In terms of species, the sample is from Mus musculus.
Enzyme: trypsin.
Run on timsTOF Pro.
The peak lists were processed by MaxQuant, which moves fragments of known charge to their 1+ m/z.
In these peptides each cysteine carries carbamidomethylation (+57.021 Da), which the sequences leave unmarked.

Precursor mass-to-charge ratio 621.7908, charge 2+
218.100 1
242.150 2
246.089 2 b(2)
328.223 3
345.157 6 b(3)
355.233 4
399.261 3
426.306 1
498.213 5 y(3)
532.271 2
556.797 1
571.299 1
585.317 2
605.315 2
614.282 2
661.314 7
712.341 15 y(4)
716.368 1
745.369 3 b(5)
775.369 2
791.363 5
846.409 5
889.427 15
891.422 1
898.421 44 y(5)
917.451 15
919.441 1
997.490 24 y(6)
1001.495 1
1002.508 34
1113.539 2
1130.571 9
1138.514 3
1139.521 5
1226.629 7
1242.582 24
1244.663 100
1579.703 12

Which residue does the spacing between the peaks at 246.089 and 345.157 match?
Observed difference: 99.068. Matching residue: valine (V). Residue mass: 99.068.

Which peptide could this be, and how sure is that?
* NMVWK[+86.0368]YCR	high, 90%

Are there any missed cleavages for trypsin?
No.

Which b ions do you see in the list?
b2, b3 and b5.

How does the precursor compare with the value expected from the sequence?
m/z calculated: 621.7915. Resulting error: -1.2 ppm.